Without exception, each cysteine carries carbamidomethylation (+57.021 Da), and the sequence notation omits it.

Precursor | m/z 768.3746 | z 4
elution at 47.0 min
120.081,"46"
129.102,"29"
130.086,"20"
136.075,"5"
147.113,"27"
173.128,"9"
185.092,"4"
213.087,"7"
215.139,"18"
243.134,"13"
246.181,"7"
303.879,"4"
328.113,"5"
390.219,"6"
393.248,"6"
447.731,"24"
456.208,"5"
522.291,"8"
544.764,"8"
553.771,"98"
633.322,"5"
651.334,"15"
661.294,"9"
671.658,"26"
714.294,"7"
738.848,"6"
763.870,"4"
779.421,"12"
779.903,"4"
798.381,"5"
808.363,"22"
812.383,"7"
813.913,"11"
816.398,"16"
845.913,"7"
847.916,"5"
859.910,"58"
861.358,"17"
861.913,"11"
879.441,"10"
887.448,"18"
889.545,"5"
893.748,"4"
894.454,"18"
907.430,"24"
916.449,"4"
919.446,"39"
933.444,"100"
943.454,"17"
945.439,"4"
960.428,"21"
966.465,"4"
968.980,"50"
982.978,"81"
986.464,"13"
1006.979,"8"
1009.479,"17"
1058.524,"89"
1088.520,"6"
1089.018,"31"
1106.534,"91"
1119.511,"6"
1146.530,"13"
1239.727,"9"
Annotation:
  147.113 y1
  246.181 y2
  393.248 y3
  522.291 y4
  651.334 y5
  779.421 y6
  390.219 y6²⁺
  894.454 y7
  447.731 y7²⁺
  1009.479 y8
  1106.534 y9
  553.771 y9²⁺
  943.454 y23³⁺
  986.464 y24³⁺
  243.134 b2
  859.910 b14²⁺
  933.444 b15²⁺
  982.978 b16²⁺
  1089.018 b18²⁺
  1146.530 b19²⁺
  129.102 y1-H2O
  130.086 y1-NH3
  633.322 y5-H2O
  1088.520 y9-H2O
  544.764 y9-H2O²⁺
  215.139 a2
  763.870 precursor-H2O⁴⁺
  185.092 int. PD-CO
  213.087 int. PD
  328.113 int. PDD
  456.208 int. PDDK
  714.294 int. PDDKEE
  120.081 Imm-F
Interpretation: LEAQ[Deamidated]TRPFDIRTECFVPDDKEEFVK
ID confidence: 30%
Neutral mass: 3069.469 Da

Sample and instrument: Material from Homo sapiens was analysed. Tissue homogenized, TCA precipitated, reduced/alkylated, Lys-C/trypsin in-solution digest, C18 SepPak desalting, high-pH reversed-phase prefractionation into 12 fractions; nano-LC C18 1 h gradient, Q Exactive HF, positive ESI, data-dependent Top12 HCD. Recorded for this sample: material: right atrium biopsy; clinical group: mitral valve regurgitation; fraction: 9. Cleavage enzyme: trypsin. Ion dissociation was performed by HCD.